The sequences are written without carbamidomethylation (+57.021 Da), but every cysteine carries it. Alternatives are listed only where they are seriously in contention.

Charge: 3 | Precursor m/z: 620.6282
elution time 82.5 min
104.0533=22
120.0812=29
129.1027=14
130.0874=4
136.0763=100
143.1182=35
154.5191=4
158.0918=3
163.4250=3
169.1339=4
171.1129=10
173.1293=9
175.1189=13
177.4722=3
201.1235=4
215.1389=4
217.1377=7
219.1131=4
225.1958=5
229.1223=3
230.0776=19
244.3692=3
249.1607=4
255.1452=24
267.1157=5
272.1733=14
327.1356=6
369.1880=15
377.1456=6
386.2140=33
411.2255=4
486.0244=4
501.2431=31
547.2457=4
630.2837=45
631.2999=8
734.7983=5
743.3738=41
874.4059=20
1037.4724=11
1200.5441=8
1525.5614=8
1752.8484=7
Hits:
#1 GLDNFIYYMLEDNPR | confident
Mods: none
Molecular formula: C84H122N20O26S
Cleavages seen: 11 of 14
Protein match: Glycogen debranching protein GlgX (glgX, A0A0B7GWI8)
Residues: 302-316
Stretches of unproven order: G1-L2, D3-F5
Marked peaks:
- y(1), 175.12
- y(2), 272.17
- y(3), 386.21
- y(4), 501.24
- y(5), 630.28
- y(6), 743.37
- y(7), 874.41
- y(8), 1037.47
- y(9), 1200.54
- b(2), 171.11
- b(5), 547.25
- y(1)-NH3, 158.09
- y(2)-NH3, 255.15
- y(3)-NH3, 369.19
- a(2), 143.12
- DN internal, 230.08
- YY internal, 327.14
- DNF internal, 377.15
- Imm-M, 104.05
- Imm-F, 120.08
- Imm-Y, 136.08

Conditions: Experimental condition: material: cell pellet. Protein digestion was performed with trypsin. For these measurements the instrument was Q Exactive.